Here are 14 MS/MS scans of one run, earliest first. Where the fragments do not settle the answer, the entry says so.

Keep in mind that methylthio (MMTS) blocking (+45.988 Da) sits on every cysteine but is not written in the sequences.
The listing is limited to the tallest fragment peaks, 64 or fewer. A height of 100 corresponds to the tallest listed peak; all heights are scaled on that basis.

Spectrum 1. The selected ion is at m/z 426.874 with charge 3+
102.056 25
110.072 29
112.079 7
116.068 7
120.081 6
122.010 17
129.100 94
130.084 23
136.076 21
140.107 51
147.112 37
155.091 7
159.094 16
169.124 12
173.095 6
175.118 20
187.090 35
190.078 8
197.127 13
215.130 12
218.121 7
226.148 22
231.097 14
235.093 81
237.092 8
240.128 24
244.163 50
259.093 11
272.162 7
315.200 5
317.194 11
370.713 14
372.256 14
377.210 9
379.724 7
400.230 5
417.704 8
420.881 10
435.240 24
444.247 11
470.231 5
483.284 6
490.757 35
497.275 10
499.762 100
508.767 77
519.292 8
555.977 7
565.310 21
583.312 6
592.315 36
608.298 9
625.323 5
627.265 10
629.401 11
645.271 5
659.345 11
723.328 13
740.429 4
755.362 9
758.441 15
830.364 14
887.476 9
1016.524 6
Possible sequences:
1. CIEEEKEKPK: 99%
Fragment assignments:
102.056 → imm(E)
122.010 → a1
130.084 → y1-NH3
147.112 → y1
231.097 → internal EE-CO
235.093 → a2
244.163 → y2
259.093 → internal EE
315.200 → y5++
370.713 → y6-H2O++
372.256 → y3
377.210 → y9+++
379.724 → y6++
435.240 → y7-H2O++
444.247 → y7++
483.284 → y4-H2O
499.762 → y8-H2O++
508.767 → y8++
565.310 → y9++
629.401 → y5
740.429 → y6-H2O
758.441 → y6
887.476 → y7
1016.524 → y8

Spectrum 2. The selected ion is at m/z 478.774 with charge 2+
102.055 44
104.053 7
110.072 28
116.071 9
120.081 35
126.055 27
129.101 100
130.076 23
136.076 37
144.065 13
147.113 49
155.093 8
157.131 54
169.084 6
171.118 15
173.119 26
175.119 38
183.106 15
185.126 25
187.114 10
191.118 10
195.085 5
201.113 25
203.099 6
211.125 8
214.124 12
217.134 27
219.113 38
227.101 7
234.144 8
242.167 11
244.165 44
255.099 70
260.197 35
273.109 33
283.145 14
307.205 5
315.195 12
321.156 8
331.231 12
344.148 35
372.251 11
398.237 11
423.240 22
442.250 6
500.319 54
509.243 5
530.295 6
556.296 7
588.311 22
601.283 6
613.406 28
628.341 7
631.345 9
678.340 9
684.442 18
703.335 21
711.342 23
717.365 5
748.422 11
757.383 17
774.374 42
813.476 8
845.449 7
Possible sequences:
1. [+42.0106]-TEALGAKPK: 99%
Fragment assignments:
102.055 → imm(E)
116.071 → a1
129.101 → y1-H2O
144.065 → b1
147.113 → y1
244.165 → y2
255.099 → b2-H2O
273.109 → b2
307.205 → y6++
344.148 → b3
398.237 → y8-H2O++
500.319 → y5
613.406 → y6
684.442 → y7
813.476 → y8

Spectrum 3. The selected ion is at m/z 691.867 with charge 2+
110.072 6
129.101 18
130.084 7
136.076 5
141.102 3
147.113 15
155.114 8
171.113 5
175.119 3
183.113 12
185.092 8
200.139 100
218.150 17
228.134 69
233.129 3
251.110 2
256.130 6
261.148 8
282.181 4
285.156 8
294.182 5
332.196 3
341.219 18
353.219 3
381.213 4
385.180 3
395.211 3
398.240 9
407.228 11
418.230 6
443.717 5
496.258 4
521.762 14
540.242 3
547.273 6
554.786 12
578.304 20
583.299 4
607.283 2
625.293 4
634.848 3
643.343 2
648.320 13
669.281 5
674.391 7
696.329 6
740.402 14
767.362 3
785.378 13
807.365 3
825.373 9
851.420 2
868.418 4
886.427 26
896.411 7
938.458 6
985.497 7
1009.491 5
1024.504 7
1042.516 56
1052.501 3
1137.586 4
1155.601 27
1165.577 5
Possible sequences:
1. NLIGVTHTEAEAK: 99%
Fragment assignments:
110.072 → imm(H)
129.101 → y1-H2O
130.084 → y1-NH3
147.113 → y1
171.113 → internal IG
200.139 → a2
218.150 → y2
228.134 → b2
341.219 → b3
381.213 → b4-NH3
398.240 → b4
418.230 → y4
443.717 → y8++
521.762 → y10++
547.273 → y5
578.304 → y11++
583.299 → b11++
634.848 → y12++
648.320 → y6
767.362 → y7-H2O
785.378 → y7
868.418 → y8-H2O
886.427 → y8
985.497 → y9
1024.504 → y10-H2O
1042.516 → y10
1137.586 → y11-H2O
1155.601 → y11
1165.577 → b11

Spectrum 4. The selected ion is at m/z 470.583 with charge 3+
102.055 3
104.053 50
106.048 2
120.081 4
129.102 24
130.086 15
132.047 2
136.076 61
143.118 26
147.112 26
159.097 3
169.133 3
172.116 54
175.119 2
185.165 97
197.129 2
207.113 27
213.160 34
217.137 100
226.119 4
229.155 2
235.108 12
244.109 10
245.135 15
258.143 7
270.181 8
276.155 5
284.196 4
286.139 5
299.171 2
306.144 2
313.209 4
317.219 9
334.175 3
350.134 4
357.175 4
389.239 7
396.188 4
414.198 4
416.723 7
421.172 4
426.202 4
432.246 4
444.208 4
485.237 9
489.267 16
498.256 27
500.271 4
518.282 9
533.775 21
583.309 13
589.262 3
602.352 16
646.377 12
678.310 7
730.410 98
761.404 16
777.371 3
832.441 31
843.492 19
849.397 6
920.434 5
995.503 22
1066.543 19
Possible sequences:
1. MIVAYADKELEK: 99%
Fragment assignments:
102.055 → imm(E)
104.053 → imm(M)
129.102 → y1-H2O
130.086 → y1-NH3
136.076 → imm(Y)
147.112 → y1
185.165 → internal IV-CO
207.113 → internal AY-CO
213.160 → internal IV
217.137 → a2
235.108 → internal AY
245.135 → b2
258.143 → y2-H2O
276.155 → y2
284.196 → internal IVA
306.144 → internal AYA
334.175 → internal VAY
350.134 → internal YAD
389.239 → y3
416.723 → y7++
421.172 → internal AYAD
444.208 → internal ADKE
498.256 → y8++
500.271 → y4-H2O
518.282 → y4
533.775 → y9++
583.309 → y10++
646.377 → y5
761.404 → y6
832.441 → y7
995.503 → y8
1066.543 → y9

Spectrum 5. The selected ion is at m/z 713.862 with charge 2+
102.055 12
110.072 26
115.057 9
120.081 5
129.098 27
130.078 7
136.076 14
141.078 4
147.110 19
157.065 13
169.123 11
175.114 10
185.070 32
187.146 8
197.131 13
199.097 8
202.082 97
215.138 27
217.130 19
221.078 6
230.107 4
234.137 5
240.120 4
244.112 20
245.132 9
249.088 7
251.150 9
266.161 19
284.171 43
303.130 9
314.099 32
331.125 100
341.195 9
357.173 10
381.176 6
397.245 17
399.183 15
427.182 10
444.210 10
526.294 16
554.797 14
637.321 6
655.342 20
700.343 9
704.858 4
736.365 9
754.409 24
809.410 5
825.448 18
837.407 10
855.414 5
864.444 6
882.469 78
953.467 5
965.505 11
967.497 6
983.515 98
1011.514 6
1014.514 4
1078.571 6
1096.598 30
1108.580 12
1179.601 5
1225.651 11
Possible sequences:
1. SNELTGAVEELHK: 99%
Fragment assignments:
102.055 → imm(E)
110.072 → imm(H)
187.146 → internal LT-CO
202.082 → b2
215.138 → internal LT
251.150 → internal LH
266.161 → y2-H2O
284.171 → y2
303.130 → a3
314.099 → b3-NH3
331.125 → b3
427.182 → b4-NH3
444.210 → b4
526.294 → y4
655.342 → y5
704.858 → precursor-H2O++
754.409 → y6
825.448 → y7
882.469 → y8
965.505 → y9-H2O
983.515 → y9
1096.598 → y10
1225.651 → y11

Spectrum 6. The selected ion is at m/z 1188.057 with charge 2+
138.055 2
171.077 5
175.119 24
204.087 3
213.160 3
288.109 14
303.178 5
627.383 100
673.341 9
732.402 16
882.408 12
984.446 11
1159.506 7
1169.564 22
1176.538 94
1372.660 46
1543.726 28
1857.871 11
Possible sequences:
1. TADMVGGTVGNPVPYNEGQGQQR: 90%
Fragment assignments:
175.119 → y1
303.178 → y2
673.341 → y6
1159.506 → y10-NH3
1176.538 → y10
1372.660 → y12
1543.726 → y14
1857.871 → y18

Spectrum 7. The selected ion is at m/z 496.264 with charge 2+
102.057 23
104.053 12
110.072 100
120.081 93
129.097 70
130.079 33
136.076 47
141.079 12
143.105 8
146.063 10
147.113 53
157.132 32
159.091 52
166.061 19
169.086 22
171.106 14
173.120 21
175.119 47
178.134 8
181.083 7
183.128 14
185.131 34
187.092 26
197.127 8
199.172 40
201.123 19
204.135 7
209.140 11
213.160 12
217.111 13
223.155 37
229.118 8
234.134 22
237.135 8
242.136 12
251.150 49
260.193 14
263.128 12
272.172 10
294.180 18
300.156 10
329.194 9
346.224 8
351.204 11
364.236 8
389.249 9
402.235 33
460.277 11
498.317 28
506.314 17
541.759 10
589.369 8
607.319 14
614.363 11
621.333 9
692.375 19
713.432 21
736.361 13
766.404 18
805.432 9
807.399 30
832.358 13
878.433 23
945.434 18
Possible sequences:
1. LADADAFIR: 99%
Fragment assignments:
120.081 → imm(F)
157.132 → a2
175.119 → y1
185.131 → b2
300.156 → b3
506.314 → y4
621.333 → y5
692.375 → y6
807.399 → y7
878.433 → y8

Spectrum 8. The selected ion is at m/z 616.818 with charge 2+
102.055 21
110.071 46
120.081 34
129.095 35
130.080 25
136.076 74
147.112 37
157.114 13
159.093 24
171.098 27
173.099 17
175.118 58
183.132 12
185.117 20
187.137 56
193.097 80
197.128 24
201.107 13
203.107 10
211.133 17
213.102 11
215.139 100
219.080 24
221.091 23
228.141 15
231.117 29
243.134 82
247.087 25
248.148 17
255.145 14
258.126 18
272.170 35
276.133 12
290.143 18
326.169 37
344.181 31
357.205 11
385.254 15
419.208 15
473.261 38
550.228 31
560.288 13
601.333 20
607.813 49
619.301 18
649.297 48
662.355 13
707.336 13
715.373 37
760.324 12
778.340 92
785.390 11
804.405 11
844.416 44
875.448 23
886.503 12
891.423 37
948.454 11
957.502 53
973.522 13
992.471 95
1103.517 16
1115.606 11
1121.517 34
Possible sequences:
1. QFLENSELPR: 99%
Fragment assignments:
102.055 → imm(E)
120.081 → imm(F)
175.118 → y1
255.145 → y2-NH3
258.126 → b2-H2O
272.170 → y2
276.133 → b2
385.254 → y3
601.333 → y5
607.813 → precursor-H2O++
715.373 → y6
844.416 → y7
957.502 → y8

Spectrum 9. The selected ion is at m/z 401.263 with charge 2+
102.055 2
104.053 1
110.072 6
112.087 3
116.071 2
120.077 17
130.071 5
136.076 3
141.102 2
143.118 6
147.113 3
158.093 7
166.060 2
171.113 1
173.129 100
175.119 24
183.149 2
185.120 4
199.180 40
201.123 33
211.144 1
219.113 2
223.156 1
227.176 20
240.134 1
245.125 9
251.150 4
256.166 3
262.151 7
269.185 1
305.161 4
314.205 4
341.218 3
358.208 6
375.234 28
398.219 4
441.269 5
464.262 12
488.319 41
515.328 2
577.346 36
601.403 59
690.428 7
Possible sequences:
1. SLLLLSR: 65%
2. SLLILSR: 35%
The sequence fits with Ile and with Leu.
Fragment assignments (top candidate):
112.087 → imm(R-NH3)
158.093 → y1-NH3
173.129 → a2
175.119 → y1
199.180 → internal LL-CO
201.123 → b2
227.176 → internal LL
245.125 → y2-NH3
262.151 → y2
314.205 → b3
358.208 → y3-NH3
375.234 → y3
488.319 → y4
601.403 → y5

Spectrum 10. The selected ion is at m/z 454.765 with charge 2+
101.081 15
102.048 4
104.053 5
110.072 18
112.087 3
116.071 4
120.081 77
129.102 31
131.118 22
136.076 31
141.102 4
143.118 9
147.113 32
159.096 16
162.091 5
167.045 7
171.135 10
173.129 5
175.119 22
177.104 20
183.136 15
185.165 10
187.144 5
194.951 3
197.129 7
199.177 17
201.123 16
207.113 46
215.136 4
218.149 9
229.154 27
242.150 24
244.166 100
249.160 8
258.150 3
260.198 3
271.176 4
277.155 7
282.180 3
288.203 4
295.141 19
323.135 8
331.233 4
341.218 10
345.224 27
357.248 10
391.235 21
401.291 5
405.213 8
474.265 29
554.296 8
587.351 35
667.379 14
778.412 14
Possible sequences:
1. IQLYFPK: 99%
Fragment assignments:
120.081 → imm(F)
129.102 → y1-H2O
136.076 → imm(Y)
147.113 → y1
242.150 → b2
244.166 → y2
391.235 → y3
405.213 → internal QLY
554.296 → y4
667.379 → y5
778.412 → y6-NH3

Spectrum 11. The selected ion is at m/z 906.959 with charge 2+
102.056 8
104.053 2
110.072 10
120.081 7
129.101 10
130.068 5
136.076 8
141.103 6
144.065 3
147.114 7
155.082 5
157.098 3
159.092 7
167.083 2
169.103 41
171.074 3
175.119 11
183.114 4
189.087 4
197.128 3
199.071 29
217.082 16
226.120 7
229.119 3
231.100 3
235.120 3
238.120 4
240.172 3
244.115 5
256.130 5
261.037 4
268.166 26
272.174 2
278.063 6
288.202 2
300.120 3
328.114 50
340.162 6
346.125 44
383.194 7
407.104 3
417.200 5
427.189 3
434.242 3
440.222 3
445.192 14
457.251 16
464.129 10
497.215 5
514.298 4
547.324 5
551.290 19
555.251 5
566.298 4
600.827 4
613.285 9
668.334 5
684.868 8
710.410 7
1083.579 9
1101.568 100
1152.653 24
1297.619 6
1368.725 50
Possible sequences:
1. DTEVPAVPQNSQLTWK: 99%
Fragment assignments:
102.056 → imm(E)
129.101 → y1-H2O
147.114 → y1
159.092 → imm(W)
189.087 → a2
197.128 → internal VP
199.071 → b2-H2O
217.082 → b2
226.120 → internal PQ
229.119 → internal EV
231.100 → internal TE
268.166 → internal VPA
328.114 → b3-H2O
340.162 → internal PQN
346.125 → b3
417.200 → a4
427.189 → b4-H2O
434.242 → y3
445.192 → b4
547.324 → y4
551.290 → y9++
555.251 → internal PQNSQ
600.827 → y10++
613.285 → b6
668.334 → internal PQNSQL
684.868 → y12++
1101.568 → y9
1368.725 → y12

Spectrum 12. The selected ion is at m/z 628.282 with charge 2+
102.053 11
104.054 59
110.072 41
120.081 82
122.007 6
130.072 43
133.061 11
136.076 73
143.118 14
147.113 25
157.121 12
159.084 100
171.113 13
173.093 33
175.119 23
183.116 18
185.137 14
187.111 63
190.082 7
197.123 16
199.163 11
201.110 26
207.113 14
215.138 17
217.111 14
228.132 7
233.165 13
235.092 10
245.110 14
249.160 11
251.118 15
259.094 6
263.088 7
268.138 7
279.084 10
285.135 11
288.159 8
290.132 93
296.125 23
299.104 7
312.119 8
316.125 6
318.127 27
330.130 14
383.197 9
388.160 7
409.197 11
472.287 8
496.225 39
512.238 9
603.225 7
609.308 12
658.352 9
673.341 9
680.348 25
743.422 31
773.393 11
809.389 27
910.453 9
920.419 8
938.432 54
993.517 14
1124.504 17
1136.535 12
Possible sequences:
1. MWEEAISLCK: 99%
Fragment assignments:
104.054 → imm(M)
147.113 → y1
279.084 → y2-NH3
290.132 → a2
312.119 → internal EEA-H2O
318.127 → b2
330.130 → internal EEA
409.197 → y3
496.225 → y4
609.308 → y5
680.348 → y6
809.389 → y7
920.419 → y8-H2O
938.432 → y8
1124.504 → y9

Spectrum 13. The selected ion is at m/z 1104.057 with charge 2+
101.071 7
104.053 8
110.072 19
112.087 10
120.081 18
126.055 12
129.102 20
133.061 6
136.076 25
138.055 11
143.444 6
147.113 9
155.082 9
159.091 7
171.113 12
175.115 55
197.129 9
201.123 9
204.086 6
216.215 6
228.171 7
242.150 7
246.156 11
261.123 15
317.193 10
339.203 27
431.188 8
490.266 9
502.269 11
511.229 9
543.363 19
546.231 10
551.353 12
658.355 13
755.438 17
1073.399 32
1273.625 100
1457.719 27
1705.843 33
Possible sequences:
1. YPLQTFAIGMENSPDLLAAR: 90%
Fragment assignments:
101.071 → imm(Q)
104.053 → imm(M)
112.087 → imm(R-NH3)
120.081 → imm(F)
136.076 → imm(Y)
171.113 → internal IG
242.150 → internal LQ
246.156 → y2
261.123 → b2
317.193 → y3
339.203 → internal PLQ
490.266 → internal LQTF
502.269 → b4
543.363 → y5
658.355 → internal PLQTFA
755.438 → y7
1273.625 → y12
1457.719 → y14
1705.843 → y16

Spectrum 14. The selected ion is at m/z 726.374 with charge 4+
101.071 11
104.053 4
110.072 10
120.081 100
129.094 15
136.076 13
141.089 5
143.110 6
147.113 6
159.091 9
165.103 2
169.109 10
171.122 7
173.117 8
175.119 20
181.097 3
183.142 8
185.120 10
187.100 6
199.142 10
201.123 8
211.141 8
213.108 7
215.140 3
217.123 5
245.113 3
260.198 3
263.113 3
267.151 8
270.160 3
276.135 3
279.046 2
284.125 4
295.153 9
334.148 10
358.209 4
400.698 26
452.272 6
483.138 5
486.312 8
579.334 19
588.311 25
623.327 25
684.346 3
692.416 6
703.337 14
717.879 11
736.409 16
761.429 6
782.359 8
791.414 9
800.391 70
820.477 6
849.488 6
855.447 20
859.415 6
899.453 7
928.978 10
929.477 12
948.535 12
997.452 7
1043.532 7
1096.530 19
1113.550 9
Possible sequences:
1. LSEHLDSSQVKPLFQFFVPDALNDR: 99%
Fragment assignments:
101.071 → imm(Q)
110.072 → imm(H)
120.081 → imm(F)
175.119 → y1
201.123 → b2
276.135 → internal FQ
284.125 → internal PDA
400.698 → y7++
588.311 → y5
703.337 → y6
717.879 → b13++
782.359 → b7
791.414 → b14++
800.391 → y7
855.447 → b15++
899.453 → y8
928.978 → b16++
929.477 → b16++ isotope
997.452 → b9
1043.532 → b18-NH3++
1096.530 → b10

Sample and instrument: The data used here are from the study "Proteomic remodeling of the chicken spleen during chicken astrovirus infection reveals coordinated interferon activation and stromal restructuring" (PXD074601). Sampled organism(s): Gallus gallus. Spleen homogenized in SDS buffer, FASP digestion with trypsin/LysC after TCEP reduction and MMTS alkylation; nanoAcquity UPLC RP-18 160 min gradient, Q Exactive, data-dependent top-12 MS/MS, label-free quantification. Sample details: strain: specific-pathogen-free White Leghorn; material: spleen; time: 4 days post-infection. The peptides result from digestion with trypsin. Instrument for these spectra: Q Exactive.